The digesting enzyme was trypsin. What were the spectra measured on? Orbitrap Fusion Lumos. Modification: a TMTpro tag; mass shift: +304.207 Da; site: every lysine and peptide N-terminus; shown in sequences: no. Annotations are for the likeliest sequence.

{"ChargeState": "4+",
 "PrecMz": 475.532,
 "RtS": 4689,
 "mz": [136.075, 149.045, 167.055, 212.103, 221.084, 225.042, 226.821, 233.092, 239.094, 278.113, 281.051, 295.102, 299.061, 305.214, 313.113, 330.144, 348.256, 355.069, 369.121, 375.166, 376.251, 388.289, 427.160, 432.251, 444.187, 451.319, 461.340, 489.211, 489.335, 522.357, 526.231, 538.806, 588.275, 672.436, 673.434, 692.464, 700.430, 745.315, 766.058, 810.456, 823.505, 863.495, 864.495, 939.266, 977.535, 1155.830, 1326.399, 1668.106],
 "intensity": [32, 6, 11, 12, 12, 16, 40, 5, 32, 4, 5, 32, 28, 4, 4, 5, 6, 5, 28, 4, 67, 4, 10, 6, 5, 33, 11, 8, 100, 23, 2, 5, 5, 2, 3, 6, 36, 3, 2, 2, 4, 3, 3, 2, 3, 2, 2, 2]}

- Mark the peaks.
  451.32 (y1 +K), 522.36 (y2 +A), 692.46 (y4 +GL), 823.51 (y5 +M), 376.25 (b1 +A), 489.34 (b2 +I), 700.43 (b4 +PN), 863.50 (b5 +Y), 977.54 (b6 +N), 348.26 (a1), 461.34 (a2), 672.44 (a4), 212.10 (internal-PN), 278.11 (internal-NY), 375.17 (internal-PNY), 489.21 (internal-PNYN), 588.28 (internal-PNYNV), 136.08 (imm(Y)), 305.21 (intact tag), 864.50 (b5 M+1)

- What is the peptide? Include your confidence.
  AIPNYNVMGLAK
How sure: high